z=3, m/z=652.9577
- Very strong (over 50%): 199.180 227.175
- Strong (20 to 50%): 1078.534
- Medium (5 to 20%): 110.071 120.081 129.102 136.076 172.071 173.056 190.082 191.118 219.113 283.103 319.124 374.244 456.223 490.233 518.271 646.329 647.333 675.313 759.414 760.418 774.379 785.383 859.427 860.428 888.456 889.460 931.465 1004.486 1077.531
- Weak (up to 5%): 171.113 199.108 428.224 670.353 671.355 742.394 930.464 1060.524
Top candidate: TPSC(cam)WGEDIHVGQPMDK
Chance of being right: 0.90
Also possible: none
Modifications: carbamidomethylation on C4 | Monoisotopic mass: 1955.8506 Da | Matched intensity: 12% | Bonds covered: 5 of 16 | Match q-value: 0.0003 | Protein's organism: Phaffia rhodozyma | Observed mass: 1955.851 Da
Fragment ions:
110.07 → imm. H
129.10 → y1-H2O
171.11 → a2
199.11 → b2
456.22 → y8²⁺
490.23 → y4
675.31 → y6
774.38 → y7

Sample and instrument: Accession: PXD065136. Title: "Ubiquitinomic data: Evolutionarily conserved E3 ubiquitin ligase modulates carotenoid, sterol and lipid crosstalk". Source organism: Phaffia rhodozyma. Sample details: strain: CBS 6938; material: cells; time: 12 h culture; extract: K-ε-GG ubiquitin remnant peptide enrichment. Digestion enzyme: trypsin. How were the spectra acquired? On Q Exactive HF-X, using HCD.